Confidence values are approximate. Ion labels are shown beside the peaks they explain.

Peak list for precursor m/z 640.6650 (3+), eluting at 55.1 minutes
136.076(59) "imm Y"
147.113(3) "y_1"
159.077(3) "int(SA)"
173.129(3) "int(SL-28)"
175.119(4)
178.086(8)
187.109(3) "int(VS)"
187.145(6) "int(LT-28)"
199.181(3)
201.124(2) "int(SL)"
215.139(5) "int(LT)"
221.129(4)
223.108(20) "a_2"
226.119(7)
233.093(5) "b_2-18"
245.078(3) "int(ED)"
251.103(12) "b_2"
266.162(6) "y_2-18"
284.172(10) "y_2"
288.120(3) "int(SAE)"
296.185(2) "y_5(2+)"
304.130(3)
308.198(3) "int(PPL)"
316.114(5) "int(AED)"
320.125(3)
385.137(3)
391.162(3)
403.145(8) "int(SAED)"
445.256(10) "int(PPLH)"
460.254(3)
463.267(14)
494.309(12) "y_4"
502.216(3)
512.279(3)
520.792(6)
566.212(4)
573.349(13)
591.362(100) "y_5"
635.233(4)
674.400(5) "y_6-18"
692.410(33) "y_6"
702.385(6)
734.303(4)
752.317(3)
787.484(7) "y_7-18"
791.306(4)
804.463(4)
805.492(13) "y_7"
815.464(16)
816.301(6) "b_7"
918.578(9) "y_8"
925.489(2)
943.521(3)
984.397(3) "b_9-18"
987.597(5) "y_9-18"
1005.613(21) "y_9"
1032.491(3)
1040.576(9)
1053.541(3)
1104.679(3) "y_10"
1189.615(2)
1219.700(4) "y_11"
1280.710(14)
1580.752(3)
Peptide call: YSYSAEDVSLLTPPLHK - 99%
Calculated monoisotopic mass: 1918.9676 Da | Share of listed intensity explained: 70% | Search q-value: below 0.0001 | Source protein: CDP-alcohol phosphatidyltransferase (FUT82_00135, A0A0B7GYA5) | Neutral mass: 1918.973 Da | Order not shown by the fragments: Y1-S2, Y3-E6, P14-L15

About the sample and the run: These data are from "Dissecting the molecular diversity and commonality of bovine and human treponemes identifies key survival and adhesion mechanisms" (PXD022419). Conditions of this sample: organism: Treponema phagedenis; material: cell pellet. Proteolysis was carried out with trypsin. Acquisition was done on Q Exactive.